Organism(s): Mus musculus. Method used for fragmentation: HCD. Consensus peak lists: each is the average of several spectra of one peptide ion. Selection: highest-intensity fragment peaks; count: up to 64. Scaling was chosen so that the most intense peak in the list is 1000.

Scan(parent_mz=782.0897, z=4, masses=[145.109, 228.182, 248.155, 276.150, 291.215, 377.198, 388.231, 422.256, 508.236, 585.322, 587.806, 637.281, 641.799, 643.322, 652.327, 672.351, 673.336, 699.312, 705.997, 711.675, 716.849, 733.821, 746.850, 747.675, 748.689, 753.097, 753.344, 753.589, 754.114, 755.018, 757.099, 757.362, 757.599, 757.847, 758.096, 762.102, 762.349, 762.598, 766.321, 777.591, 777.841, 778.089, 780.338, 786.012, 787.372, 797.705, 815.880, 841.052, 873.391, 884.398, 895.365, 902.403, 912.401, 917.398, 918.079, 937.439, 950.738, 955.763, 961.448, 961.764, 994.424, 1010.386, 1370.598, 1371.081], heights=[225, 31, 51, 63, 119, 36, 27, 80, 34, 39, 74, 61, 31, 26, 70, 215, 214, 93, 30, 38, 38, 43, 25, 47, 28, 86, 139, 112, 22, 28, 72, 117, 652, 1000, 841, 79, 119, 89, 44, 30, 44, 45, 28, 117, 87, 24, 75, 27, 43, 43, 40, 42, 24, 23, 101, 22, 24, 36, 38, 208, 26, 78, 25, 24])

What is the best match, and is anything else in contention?
  [iTRAQ4plex]-MTMEEEDK[iTRAQ4plex]DS[Phospho]EEEK[iTRAQ4plex]DDSYMK[iTRAQ4plex] (confidence 99%)

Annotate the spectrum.
145.109 [cleaved tag], 248.155 [a1], 276.150 [b1], 291.215 [y1], 377.198 [b2], 422.256 [y2], 508.236 [b3], 585.322 [y3], 587.806 [y7 2+], 637.281 [b4], 641.799 [b8 2+], 643.322 [y8-H2O 2+], 652.327 [y8 2+], 672.351 [y4], 699.312 [b9 2+], 705.997 [y13 3+], 716.849 [y9 2+], 733.821 [b10-H3PO4 2+], 757.599 [precursor-H3PO4 4+], 757.847 [precursor-H3PO4 4+ M+1], 758.096 [precursor-H3PO4 4+ M+2], 766.321 [b5], 777.591 [precursor-H2O 4+], 777.841 [precursor-NH3 4+], 778.089 [precursor-NH3 4+ M+1], 787.372 [y5], 815.880 [y11-H3PO4 2+], 884.398 [y6-H2O], 895.365 [b6], 902.403 [y6], 950.738 [y19 3+], 1010.386 [b7]

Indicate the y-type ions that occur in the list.
y1, y2, y3, y4, y5, y6, y7, y8, y9, y13 and y19.